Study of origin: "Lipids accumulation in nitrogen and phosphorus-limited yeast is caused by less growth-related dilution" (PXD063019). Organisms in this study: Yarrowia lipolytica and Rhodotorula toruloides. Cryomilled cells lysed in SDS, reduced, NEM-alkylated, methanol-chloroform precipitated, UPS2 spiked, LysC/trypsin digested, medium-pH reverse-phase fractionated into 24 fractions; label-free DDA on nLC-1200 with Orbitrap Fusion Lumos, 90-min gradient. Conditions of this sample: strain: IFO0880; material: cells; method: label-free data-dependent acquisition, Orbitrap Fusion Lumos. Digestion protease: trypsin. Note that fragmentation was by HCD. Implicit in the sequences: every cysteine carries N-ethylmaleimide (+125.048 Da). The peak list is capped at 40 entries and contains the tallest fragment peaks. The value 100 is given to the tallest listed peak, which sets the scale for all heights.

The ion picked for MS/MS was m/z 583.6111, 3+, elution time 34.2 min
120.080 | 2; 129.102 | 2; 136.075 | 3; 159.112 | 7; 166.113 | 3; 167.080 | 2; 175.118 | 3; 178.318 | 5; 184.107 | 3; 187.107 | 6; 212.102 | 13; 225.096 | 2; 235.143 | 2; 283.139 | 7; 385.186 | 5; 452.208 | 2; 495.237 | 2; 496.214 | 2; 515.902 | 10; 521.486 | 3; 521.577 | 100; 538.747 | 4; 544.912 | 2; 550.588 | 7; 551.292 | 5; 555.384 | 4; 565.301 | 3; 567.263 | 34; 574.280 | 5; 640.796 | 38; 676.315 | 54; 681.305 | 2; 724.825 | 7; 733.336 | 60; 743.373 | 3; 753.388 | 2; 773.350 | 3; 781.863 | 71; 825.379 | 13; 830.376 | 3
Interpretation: VSPNAFGSAEAEEERR, very strong, 99%
PTMs: none
Molecular formula: C72H113N23O28
Calculated monoisotopic mass: 1747.8125 Da
Error: -0.6 ppm
Explained intensity: 86%
Cleavages seen: 10 of 15
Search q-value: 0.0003
Neutral mass: 1747.811 Da
Ions assigned: 175.118 = y1; 166.113 = y2^2+; 495.237 = y8^2+; 538.747 = y9^2+; 567.263 = y10^2+; 640.796 = y11^2+; 676.315 = y12^2+; 733.336 = y13^2+; 781.863 = y14^2+; 521.577 = y14^3+; 825.379 = y15^2+; 550.588 = y15^3+; 187.107 = b2; 724.825 = y13-NH3^2+; 773.350 = y14-NH3^2+; 159.112 = a2; 184.107 = int. PN-CO; 212.102 = int. PN; 283.139 = int. PNA; 120.080 = imm. F